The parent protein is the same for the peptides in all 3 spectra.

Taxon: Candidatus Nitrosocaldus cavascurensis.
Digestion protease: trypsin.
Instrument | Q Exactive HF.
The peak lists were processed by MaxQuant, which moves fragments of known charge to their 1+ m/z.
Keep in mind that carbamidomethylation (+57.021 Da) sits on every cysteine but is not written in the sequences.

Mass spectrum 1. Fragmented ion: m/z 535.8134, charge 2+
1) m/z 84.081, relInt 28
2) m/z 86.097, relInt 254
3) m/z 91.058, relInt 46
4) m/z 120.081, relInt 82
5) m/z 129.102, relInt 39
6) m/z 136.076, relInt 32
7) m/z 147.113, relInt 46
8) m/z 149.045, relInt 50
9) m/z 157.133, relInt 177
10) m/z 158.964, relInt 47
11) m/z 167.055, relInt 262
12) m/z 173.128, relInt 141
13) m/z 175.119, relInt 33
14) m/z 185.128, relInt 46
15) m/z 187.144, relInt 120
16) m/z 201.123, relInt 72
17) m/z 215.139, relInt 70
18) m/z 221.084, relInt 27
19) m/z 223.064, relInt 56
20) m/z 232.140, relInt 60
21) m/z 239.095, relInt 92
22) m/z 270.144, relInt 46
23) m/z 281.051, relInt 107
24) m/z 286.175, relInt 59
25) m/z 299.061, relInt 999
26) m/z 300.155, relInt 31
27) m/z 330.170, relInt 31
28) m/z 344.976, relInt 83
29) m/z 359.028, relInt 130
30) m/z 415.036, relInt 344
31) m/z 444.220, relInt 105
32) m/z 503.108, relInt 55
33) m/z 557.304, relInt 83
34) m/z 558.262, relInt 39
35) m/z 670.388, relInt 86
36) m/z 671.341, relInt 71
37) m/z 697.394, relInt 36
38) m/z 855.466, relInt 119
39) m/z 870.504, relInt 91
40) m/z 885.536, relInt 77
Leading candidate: SLSIILPDGR, probability 0.99
Fragment assignments: [(86.097, "imm(L/I)"), (173.128, "a2"), (444.220, "y4"), (870.504, "y8"), (670.388, "y6"), (557.304, "y5"), (201.123, "b2"), (232.140, "y2"), (270.144, "b3-H2O"), (175.119, "y1")]

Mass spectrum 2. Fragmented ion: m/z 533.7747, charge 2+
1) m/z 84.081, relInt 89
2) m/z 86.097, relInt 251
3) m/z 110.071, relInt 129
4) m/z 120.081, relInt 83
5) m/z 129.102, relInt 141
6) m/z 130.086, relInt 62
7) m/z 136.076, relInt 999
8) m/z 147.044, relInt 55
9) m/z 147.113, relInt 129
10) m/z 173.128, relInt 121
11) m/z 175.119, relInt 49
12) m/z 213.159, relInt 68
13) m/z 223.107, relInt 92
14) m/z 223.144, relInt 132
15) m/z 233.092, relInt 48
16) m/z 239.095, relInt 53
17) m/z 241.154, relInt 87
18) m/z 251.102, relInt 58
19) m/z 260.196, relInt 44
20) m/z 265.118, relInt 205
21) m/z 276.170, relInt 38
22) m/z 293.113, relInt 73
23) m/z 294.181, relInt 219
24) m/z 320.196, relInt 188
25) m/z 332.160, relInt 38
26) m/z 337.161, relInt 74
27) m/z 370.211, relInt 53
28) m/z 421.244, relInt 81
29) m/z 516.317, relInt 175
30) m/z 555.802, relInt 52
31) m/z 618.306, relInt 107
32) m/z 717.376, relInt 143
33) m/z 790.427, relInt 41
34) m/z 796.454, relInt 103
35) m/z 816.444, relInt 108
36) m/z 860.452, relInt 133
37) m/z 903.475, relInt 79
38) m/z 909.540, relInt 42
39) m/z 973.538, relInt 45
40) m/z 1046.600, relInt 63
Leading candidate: YSVVEDNLK, probability 0.99
Fragment assignments: [(136.076, "imm(Y)"), (86.097, "imm(L/I)"), (717.376, "y6"), (129.102, "y1-H2O"), (147.113, "y1"), (816.444, "y7"), (618.306, "y5"), (223.107, "a2"), (84.081, "imm(K-NH3)"), (903.475, "y8"), (130.086, "y1-NH3"), (251.102, "b2"), (233.092, "b2-H2O"), (260.196, "y2"), (332.160, "b3-H2O")]

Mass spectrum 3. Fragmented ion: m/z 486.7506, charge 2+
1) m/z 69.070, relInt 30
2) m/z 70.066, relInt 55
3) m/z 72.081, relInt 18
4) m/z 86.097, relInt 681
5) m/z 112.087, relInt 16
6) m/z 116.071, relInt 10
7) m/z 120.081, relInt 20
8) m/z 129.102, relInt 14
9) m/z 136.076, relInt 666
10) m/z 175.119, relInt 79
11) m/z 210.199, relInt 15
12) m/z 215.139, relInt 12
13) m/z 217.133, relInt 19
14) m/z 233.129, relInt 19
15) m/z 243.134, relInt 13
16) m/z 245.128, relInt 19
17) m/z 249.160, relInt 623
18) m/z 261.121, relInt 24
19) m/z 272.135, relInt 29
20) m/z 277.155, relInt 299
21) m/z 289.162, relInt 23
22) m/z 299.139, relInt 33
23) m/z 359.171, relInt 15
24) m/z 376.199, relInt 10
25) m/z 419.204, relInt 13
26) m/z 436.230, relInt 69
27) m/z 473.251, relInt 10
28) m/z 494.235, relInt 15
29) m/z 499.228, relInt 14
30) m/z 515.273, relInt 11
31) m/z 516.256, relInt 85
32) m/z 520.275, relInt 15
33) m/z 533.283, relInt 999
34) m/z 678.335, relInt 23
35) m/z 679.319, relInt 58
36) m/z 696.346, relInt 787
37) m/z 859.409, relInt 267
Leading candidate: IYYPFNR, probability 0.99
Fragment assignments: [(533.283, "y4"), (696.346, "y5"), (86.097, "imm(L/I)"), (136.076, "imm(Y)"), (249.160, "a2"), (277.155, "b2"), (859.409, "y6"), (516.256, "y4-NH3"), (175.119, "y1"), (436.230, "y3"), (679.319, "y5-NH3"), (70.066, "imm(P)"), (272.135, "y2-NH3"), (261.121, "internal YP"), (289.162, "y2"), (120.081, "imm(F)"), (217.133, "internal PF-CO"), (233.129, "internal YP-CO"), (245.128, "internal PF"), (112.087, "imm(R-NH3)"), (359.171, "internal PFN"), (419.204, "y3-NH3"), (515.273, "y4-H2O")]

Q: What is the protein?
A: Putative subtilase family protein (NCAV_0189, A0A2K5AP55).